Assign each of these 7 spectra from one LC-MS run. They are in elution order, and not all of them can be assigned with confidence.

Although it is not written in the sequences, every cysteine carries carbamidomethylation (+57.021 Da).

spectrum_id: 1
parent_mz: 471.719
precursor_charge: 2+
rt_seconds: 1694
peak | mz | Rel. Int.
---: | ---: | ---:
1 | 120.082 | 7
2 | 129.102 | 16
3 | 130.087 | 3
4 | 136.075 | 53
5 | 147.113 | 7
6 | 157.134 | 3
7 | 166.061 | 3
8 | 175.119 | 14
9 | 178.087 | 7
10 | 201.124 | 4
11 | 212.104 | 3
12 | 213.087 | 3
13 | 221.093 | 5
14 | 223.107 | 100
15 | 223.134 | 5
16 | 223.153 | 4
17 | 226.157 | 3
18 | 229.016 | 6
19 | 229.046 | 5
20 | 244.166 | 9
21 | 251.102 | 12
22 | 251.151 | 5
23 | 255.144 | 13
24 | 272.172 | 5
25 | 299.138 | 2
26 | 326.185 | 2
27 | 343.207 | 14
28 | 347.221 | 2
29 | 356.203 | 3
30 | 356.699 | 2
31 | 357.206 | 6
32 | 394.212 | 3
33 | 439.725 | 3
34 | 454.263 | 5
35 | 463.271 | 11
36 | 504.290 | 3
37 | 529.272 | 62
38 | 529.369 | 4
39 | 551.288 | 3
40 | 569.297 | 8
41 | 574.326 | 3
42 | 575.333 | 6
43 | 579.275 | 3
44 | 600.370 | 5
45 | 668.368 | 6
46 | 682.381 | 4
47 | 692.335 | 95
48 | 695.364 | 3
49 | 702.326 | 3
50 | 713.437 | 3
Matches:
1) SYYGEAPR (very strong)
Elemental formula: C42H59N11O14 | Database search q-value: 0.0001 | Organism: Homo sapiens
Fragment matches:
- 223.107: a2
- 692.335: y6
- 529.272: y5
- 136.075: imm Y
- 343.207: y3
- 175.119: y1
- 255.144: y2-NH3
- 251.102: b2
- 272.172: y2
- 221.093: int(YG)
- 326.185: y3-NH3

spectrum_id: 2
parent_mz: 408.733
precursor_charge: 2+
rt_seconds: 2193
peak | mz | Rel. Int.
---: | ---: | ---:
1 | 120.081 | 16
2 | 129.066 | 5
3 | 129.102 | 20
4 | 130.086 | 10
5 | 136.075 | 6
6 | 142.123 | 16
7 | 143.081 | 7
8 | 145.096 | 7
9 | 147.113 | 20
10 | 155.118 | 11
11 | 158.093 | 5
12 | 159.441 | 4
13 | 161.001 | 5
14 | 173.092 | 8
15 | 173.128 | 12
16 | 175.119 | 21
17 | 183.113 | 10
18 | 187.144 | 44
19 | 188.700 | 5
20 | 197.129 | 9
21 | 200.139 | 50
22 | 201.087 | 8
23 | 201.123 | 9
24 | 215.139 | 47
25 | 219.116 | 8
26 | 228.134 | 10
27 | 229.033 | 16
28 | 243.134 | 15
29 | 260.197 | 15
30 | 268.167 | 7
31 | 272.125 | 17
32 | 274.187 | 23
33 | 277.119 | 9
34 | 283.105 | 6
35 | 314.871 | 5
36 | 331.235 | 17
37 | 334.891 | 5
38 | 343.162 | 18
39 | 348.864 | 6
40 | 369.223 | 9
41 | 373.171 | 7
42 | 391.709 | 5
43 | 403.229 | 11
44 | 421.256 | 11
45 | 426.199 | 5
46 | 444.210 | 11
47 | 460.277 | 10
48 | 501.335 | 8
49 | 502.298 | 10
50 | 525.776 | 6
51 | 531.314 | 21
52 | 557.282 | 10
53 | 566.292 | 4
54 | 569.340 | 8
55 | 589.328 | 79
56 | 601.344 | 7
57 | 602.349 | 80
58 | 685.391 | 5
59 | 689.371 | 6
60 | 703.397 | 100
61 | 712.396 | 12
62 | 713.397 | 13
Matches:
1) NLSVEVR (strong)
Elemental formula: C34H61N11O12 | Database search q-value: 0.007 | Organism: Homo sapiens
Fragment matches:
- 589.328: y5
- 200.139: a2
- 274.187: y2
- 175.119: y1
- 403.229: y3
- 502.298: y4
- 228.134: b2
- 685.391: y6-NH3
- 158.093: y1-NH3
Likely interfering peptide: ITAAEALK, 2+, precursor 408.74. Ions: y1 147.113, b2 215.139, y2 260.197, y3 331.235, y4 460.277, y5 531.314, y6 602.349, y7 703.397

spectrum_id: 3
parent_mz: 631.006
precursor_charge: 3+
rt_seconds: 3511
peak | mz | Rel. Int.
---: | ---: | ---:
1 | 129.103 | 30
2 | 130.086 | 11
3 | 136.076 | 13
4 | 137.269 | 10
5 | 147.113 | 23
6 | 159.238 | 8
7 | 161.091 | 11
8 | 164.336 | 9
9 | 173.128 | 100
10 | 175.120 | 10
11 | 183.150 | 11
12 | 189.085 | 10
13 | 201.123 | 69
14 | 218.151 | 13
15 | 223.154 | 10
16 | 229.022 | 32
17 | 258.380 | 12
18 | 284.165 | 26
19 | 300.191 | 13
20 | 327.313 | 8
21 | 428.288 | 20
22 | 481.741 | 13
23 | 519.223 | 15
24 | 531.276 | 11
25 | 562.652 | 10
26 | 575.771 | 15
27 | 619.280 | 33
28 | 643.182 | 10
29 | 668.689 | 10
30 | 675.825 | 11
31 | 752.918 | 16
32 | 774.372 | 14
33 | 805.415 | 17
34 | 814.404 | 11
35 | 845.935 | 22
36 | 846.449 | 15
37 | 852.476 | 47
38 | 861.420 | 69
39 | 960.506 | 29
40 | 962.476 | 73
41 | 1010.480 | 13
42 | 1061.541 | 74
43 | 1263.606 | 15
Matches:
1) TVWHRPQGCDIIPLAK (strong)
Elemental formula: C85H135N25O22S | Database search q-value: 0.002 | Organism: Homo sapiens
Fragment matches:
- 173.128: a2
- 201.123: b2
- 619.280: b10++
- 129.103: y1-H2O
- 147.113: y1
- 845.935: y14++
- 428.288: y4
- 752.918: y13++
- 218.151: y2
- 130.086: y1-NH3
- 675.825: b11++

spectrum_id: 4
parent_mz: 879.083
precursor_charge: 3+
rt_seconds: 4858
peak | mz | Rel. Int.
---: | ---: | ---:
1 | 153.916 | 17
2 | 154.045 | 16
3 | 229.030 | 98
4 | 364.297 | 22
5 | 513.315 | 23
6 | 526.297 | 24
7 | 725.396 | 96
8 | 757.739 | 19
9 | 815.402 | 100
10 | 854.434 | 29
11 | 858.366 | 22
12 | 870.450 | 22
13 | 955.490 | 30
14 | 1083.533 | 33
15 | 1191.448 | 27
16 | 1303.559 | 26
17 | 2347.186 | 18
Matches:
1) AM[+15.9949]SSVGIQTISDCSVQTEPDQLPR (weak)
Fragment matches:
- 725.396: y6
- 1083.533: y9
- 955.490: y8
- 854.434: y7
- 513.315: y4

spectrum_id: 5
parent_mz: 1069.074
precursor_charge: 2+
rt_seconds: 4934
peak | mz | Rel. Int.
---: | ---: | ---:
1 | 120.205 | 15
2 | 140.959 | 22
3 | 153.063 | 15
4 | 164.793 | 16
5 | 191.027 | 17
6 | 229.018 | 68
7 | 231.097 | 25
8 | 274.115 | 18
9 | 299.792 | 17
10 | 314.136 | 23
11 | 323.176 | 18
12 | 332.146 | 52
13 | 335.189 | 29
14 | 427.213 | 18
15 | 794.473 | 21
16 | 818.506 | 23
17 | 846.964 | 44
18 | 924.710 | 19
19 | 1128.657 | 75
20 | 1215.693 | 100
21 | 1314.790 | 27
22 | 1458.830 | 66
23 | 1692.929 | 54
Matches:
1) TETISFGSVSPGGVKLEISTK (strong)
Elemental formula: C94H157N23O33 | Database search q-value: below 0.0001 | Organism: Homo sapiens
Fragment matches:
- 1215.693: y12
- 1128.657: y11
- 1458.830: y15
- 1692.929: y17
- 332.146: b3
- 846.964: y17++
- 335.189: y3
- 231.097: b2
- 818.506: y7
- 314.136: b3-H2O
- 427.213: b4-H2O

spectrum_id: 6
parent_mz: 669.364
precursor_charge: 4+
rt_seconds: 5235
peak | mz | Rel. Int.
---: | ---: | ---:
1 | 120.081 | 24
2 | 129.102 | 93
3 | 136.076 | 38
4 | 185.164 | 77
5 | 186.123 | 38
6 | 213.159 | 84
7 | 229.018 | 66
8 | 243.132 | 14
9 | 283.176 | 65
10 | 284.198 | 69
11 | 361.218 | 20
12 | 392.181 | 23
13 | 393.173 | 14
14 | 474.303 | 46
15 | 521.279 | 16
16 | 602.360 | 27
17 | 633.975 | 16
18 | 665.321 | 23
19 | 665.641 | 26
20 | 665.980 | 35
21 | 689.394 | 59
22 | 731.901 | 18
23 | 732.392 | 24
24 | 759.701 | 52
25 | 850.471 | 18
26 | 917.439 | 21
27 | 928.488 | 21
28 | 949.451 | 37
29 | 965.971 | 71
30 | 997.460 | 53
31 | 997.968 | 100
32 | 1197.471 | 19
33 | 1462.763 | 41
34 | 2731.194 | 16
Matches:
1) KPDPLEIGYQAHLPPESLSQLVSR (strong)
Elemental formula: C120H192N32O37 | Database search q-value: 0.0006 | Organism: Homo sapiens
Fragment matches:
- 689.394: y6
- 474.303: y4
- 1462.763: b13
- 136.076: imm Y
- 602.360: y5
- 361.218: y3
- 850.471: b8

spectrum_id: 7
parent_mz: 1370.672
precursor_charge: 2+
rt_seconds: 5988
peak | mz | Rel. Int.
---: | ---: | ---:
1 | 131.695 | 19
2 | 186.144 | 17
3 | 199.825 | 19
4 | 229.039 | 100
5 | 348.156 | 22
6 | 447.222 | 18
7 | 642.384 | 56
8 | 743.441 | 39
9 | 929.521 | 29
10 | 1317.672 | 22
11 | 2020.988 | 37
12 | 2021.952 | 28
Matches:
1) EFAVTATPDQYSLCEVSVTPEGVIK (strong)
Elemental formula: C121H190N28O42S | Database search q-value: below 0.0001 | Organism: Homo sapiens
Fragment matches:
- 642.384: y6
- 743.441: y7
- 2020.988: y18
- 929.521: y9
- 348.156: b3
- 1317.672: y12
- 447.222: b4

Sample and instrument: Organism of origin: Homo sapiens. The sample: material: frontal cortex; clinical group: Alzheimer's disease. Protease: trypsin. Tandem mass spectra were obtained on Orbitrap Eclipse by means of HCD fragmentation.